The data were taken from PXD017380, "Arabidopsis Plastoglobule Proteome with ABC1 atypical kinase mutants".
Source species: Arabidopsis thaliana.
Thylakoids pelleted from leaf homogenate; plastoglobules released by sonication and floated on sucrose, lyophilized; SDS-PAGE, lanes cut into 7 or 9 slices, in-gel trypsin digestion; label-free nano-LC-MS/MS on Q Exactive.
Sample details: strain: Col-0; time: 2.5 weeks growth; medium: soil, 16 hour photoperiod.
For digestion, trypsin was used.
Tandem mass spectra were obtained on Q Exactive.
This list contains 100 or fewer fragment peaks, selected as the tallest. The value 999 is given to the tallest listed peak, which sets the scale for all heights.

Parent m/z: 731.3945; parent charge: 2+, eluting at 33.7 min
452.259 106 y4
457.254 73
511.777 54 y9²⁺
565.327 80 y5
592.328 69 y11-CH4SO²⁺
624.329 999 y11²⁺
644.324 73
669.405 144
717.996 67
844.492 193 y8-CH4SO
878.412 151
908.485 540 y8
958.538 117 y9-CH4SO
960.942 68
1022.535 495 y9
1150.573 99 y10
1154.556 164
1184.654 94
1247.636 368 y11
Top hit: ITPQNPM(ox)VISFAK (confidence 0.99)
Formula: C66H108N16O19S
Calculated monoisotopic mass: 1460.7697 Da
Error: +3.2 ppm
Intensity explained: 79%
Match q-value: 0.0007
Observed mass: 1460.774 Da